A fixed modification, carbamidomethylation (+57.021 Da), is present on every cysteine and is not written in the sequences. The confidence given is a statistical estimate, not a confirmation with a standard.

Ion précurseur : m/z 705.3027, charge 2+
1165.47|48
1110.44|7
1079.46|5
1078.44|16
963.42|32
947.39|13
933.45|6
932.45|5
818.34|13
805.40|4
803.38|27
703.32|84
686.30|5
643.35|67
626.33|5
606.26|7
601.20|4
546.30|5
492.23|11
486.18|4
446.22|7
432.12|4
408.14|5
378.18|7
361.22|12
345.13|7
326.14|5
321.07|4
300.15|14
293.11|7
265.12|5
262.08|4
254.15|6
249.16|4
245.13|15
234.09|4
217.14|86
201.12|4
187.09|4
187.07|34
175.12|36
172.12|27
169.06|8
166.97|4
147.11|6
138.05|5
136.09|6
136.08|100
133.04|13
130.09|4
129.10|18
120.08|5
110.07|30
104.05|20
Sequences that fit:
- EGLYEDPNNCAK [near certain, 99%]
Formula: C58H88N16O23S
Monoisotopic mass: 1408.5929 Da
Precursor error: -1.5 ppm
Explained intensity: 41%
Bond coverage: 9 of 11
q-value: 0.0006
Protein match: Chitinase (DPMN_026058, A0A9D4LRT9)
Residues: 618-629
Stretches of unproven order: E1-G2, C10-A11
Identified fragments:
mz,ion
147.11,y1 +K
378.18,y3 +CA
492.23,y4 +N
606.26,y5 +N
703.32,y6 +P
818.34,y7 +D
947.39,y8 +E
1110.44,y9 +Y
187.07,b2 +EG
300.15,b3 +L
129.10,y1-H2O
130.09,y1-NH3
201.12,y2-NH3
686.30,y6-NH3
169.06,b2-H2O
326.14,internal PNN
408.14,internal YED
486.18,internal PNNC
133.04,immonium C(cam)
136.08,immonium Y

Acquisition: Material from Dreissena polymorpha was analysed. Protease: trypsin. Instrument = Q Exactive HF.